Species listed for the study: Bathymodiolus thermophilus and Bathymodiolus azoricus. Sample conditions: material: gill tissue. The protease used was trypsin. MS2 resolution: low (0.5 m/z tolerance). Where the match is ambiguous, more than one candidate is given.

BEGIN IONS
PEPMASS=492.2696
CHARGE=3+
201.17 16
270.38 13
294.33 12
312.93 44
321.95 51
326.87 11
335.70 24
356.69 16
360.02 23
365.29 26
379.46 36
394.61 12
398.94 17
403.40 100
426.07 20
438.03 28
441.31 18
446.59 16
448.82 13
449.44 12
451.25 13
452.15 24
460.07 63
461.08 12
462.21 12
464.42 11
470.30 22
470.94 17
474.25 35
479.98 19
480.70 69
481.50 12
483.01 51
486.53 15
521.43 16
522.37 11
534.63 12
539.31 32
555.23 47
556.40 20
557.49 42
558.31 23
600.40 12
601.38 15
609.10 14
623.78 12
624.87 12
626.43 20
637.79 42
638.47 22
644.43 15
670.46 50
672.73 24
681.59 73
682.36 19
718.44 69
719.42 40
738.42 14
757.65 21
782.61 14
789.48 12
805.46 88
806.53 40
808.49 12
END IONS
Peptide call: IKDISLSYNFFK
Est. probability: 0.99
Modifications: none; Calculated mass: 1473.7868 Da; Precursor mass error: +0.1 ppm; Bonds covered: 8 of 11; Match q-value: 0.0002; Measured neutral mass: 1473.787 Da; Order taken from the database: K2-I4, F11-K12
Explained peaks: y_2 at 294.33, b_6++ at 335.70, b_7++ at 379.46, y_6++ at 403.40, y_3 at 441.31, y_7++ at 460.07, b_4 at 470.30, precursor-H2O+++ at 486.53, y_4 at 555.23, y_4 M+1 at 556.40, b_5 at 557.49, b_6 at 670.46, y_11++ at 681.59, y_5 at 718.44, y_5 M+1 at 719.42, y_6 at 805.46, y_6 M+1 at 806.53